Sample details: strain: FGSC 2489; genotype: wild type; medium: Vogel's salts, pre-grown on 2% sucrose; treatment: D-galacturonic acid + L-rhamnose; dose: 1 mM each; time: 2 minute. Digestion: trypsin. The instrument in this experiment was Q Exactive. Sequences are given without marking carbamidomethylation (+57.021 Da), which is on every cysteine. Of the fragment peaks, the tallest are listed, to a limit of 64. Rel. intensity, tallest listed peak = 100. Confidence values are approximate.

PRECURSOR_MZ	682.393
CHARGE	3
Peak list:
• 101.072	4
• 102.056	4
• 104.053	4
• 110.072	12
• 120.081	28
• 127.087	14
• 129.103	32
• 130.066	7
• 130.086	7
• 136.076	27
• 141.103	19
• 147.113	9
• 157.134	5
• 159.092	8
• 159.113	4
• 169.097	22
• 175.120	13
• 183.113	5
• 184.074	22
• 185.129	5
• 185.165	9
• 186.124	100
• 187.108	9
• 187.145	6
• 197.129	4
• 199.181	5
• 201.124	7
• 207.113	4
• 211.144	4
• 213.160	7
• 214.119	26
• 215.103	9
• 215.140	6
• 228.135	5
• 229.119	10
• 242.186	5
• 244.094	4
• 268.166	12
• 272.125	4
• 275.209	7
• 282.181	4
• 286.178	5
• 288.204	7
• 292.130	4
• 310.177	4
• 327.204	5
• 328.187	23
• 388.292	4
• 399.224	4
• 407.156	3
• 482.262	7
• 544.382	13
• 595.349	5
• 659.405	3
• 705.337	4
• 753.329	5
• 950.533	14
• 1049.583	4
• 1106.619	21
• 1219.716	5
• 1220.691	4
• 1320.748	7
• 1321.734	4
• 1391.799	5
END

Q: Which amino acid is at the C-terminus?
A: K, lysine.

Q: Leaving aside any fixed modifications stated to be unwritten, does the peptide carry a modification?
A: No.

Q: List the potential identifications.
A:
* NVLDVLATIGVYQDGVIKK (0.99)

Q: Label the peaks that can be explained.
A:
y1 +K: 147.113
y2 +K: 275.209
y3 +I: 388.292
y5 +GV: 544.382
y6 +D: 659.405
y8 +YQ: 950.533
y9 +V: 1049.583
y10 +G: 1106.619
y11 +I: 1219.716
y12 +T: 1320.748
y13 +A: 1391.799
b2 +NV: 214.119
b3 +L: 327.204
y1-H2O: 129.103
y1-NH3: 130.086
b3-NH3: 310.177
a2: 186.124
LAT-H2O internal: 268.166
DGV internal: 272.125
LAT internal: 286.178
VLD internal: 328.187
DVLA internal: 399.224
YQD internal: 407.156
imm(Q): 101.072
imm(Y): 136.076

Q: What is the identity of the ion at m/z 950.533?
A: The annotation at m/z 950.533 is y8, which stands for the last 8 residues (YQDGVIKK), charge 1+.

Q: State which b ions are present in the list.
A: b2 and b3.

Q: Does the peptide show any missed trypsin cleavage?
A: The enzyme failed to cut after K18, giving a count of 1.